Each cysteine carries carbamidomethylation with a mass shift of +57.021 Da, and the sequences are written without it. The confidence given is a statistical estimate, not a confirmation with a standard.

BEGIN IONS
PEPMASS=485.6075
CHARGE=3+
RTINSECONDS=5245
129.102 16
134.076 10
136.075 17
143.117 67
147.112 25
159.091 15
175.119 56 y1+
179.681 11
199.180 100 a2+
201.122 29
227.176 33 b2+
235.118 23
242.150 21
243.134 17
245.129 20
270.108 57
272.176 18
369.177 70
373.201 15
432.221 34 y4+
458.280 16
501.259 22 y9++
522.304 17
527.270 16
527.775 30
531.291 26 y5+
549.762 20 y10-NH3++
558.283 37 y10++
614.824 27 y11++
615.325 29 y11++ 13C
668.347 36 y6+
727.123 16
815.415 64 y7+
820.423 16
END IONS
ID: LLINSVFHVGAER
ID confidence: very high, 99%
Mods: none
Molecular formula: C66H107N19O18
Theoretical neutral mass: 1453.8041 Da
Precursor mass error: -2.4 ppm
Share of listed intensity explained: 47%
Bonds covered: 8 of 12
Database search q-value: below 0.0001
Protein match: Protein Aster-A (GRAMD1A, Q96CP6)
Organism: Homo sapiens
Neutral mass: 1453.801 Da
Order not shown by the fragments: S5-V6, G10-E12

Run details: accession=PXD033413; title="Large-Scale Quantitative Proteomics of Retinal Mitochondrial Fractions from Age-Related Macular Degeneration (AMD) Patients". The biological source of the sample is Homo sapiens. Peptides were produced with trypsin as the protease. Acquisition was done on Orbitrap Fusion Lumos.